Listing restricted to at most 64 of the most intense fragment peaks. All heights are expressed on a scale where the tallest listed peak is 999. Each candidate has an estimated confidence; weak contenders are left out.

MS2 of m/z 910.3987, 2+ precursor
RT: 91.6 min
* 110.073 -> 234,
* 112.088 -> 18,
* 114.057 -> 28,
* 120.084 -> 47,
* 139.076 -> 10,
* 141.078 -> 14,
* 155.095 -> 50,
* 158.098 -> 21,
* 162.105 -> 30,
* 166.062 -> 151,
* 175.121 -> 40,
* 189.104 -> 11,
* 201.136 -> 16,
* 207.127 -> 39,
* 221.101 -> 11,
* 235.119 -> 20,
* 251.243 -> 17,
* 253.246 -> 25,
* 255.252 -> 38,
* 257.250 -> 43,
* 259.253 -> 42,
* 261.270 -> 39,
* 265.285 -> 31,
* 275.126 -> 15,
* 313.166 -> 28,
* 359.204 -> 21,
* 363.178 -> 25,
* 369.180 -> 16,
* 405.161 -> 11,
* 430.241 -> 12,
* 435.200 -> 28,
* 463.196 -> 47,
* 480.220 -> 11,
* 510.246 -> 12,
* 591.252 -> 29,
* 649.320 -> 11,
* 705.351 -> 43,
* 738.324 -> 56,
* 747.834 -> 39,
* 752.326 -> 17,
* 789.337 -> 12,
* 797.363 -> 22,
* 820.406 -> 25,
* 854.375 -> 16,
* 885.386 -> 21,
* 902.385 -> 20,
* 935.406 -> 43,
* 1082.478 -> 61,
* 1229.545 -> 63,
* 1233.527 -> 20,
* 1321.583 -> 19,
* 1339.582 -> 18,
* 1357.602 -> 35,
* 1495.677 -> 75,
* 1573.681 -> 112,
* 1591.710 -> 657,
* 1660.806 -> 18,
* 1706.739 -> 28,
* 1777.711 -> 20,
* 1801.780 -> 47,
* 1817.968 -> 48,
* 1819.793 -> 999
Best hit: [Acetyl]-ADPHQFFDDTSSAPSR 99%
Modified residues: acetylation on the N-terminus
Error: +1.1 ppm
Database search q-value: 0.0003
Order taken from the database: T10-S12, P14-S15
Interpreted peaks: {"y1": 175.12, "y3": 359.20, "y4": 430.24, "y7": 705.35, "y9": 935.41, "y10": 1082.48, "y11": 1229.55, "y12": 1357.60, "y13(2+)": 747.83, "y14": 1591.71, "y15": 1706.74, "b1": 114.06, "b4": 463.20, "b5": 591.25, "b6": 738.32, "b7": 885.39, "y12-H2O": 1339.58, "a4": 435.20, "parent": 1819.79, "int PH": 235.12, "int PHQ": 363.18, "int PHQF": 510.25, "imm H": 110.07, "imm R-NH3": 112.09}

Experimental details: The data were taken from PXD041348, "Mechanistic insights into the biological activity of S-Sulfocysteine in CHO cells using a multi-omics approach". The specimen is from Cricetulus griseus. Sample details: run type: fraction series; strain: CHO-K1 GS; material: cells; extract: tryptic peptides, high pH reversed-phase fraction; fraction: fraction 1. The digest was prepared with trypsin. These spectra were measured on timsTOF Pro.